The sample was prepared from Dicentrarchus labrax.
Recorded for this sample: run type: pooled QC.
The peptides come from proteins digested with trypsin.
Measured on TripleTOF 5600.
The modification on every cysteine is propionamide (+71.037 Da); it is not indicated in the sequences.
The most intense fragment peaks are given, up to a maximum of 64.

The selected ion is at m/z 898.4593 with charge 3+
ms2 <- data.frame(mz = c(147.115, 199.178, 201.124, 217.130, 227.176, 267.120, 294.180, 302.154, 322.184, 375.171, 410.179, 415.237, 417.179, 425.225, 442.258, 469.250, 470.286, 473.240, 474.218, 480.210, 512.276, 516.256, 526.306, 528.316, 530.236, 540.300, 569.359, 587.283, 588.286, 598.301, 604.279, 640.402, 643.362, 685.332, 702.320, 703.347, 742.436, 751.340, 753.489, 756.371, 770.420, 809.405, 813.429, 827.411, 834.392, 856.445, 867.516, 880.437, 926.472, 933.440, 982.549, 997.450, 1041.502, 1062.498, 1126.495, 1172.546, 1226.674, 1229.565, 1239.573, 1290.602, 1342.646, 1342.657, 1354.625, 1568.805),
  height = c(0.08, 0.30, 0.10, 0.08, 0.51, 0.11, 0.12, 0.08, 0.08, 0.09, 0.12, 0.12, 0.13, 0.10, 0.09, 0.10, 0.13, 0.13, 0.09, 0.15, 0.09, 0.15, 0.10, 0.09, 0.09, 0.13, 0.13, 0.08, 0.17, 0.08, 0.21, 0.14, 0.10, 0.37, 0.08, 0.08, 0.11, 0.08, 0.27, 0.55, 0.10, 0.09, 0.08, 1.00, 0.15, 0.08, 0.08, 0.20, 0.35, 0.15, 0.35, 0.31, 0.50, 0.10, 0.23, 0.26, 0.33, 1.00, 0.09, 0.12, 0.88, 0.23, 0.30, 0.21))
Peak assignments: {"147.115": "y1", "294.180": "y2", "604.279": "y4", "703.347": "y5", "834.392": "y6", "997.450": "y7", "1126.495": "y8", "1239.573": "y9", "1354.625": "y10", "569.359": "b5", "640.402": "b6", "753.489": "b7", "867.516": "b8", "982.549": "b9", "540.300": "b10^2", "1226.674": "b11", "1062.498": "y8-64", "1290.602": "y10-64", "473.240": "int(DPFI)"}
Peptide: KVEIVAINDPFIDLEYMVYM[Oxidation]FK (0.80); or KVEIVAINDPFIDLEYM[Oxidation]VYMFK (0.20)
These differ only in where the modification sits.
Observed mass: 2692.356 Da